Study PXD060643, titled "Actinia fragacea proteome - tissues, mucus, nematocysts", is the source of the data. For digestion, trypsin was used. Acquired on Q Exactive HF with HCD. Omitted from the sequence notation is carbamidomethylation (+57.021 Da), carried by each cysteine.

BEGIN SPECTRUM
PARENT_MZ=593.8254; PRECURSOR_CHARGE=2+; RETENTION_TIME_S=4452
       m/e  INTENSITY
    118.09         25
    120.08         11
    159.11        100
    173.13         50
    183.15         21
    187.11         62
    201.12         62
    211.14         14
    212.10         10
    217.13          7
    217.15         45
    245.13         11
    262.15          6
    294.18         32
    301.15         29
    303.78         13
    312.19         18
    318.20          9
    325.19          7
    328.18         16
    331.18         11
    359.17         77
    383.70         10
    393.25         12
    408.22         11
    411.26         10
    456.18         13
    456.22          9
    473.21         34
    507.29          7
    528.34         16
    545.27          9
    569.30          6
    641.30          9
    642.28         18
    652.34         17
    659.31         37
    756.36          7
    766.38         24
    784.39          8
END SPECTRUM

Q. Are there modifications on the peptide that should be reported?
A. No, nothing to report.

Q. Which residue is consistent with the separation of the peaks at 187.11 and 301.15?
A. The two peaks differ by 114.04; this matches asparagine (N), residue mass 114.04.

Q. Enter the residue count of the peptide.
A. Residues: 11.

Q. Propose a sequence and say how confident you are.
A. SVNPFNPITVV
Estimated confidence: 0.99
Other possibilities: none close

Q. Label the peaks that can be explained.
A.
- a2, 159.11
- int. NPF, 359.17
- int. TV, 201.12
- b2, 187.11
- int. TV-CO, 173.13
- y2, 217.15
- b6, 659.31
- int. NPFN, 473.21
- int. PIT-H2O, 294.18
- b3, 301.15
- y1, 118.09
- int. PI-CO, 183.15
- b6-NH3, 642.28
- int. PIT, 312.19
- y5, 528.34
- int. PI, 211.14
- imm(F), 120.08
- int. PF, 245.13
- int. NP, 212.10
- int. PITV, 411.26
- b5, 545.27
- b6-H2O, 641.30
- y3, 318.20
- int. PFNP, 456.22
- int. NPI, 325.19
- b7, 756.36
- int. PF-CO, 217.13
- int. PFNPI, 569.30

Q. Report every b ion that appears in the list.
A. b2, b3, b5, b6 and b7.

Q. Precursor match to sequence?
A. Calculation gives m/z 593.8270, hence an error of -2.6 ppm.

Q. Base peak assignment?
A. m/z 159.11 is due to a2, that is, the first 2 residues (SV), charge 1+, minus CO.

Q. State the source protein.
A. Gelsolin-like protein 1 (LOC116300251, A0A6P8IEX9, Actinia tenebrosa), residues 345 to 355.